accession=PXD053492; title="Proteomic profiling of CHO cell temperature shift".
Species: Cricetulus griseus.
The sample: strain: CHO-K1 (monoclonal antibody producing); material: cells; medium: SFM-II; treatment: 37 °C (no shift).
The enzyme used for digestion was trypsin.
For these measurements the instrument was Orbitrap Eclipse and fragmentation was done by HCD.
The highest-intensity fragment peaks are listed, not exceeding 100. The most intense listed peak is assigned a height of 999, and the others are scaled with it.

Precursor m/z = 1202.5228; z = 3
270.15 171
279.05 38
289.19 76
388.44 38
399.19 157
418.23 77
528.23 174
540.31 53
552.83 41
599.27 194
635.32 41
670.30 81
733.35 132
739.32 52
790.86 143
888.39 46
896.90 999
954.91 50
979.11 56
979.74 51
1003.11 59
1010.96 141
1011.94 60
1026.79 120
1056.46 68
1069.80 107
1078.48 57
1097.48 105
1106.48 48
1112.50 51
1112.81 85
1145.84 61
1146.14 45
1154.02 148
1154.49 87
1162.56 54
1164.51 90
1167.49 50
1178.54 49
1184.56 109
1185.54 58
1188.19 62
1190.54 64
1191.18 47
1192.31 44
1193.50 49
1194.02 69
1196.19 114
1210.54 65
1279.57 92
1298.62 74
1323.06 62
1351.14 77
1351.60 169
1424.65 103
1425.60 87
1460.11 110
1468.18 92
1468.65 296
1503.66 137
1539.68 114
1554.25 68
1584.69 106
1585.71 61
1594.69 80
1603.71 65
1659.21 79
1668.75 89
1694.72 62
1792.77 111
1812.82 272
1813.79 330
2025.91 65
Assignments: -
Top candidate: unknown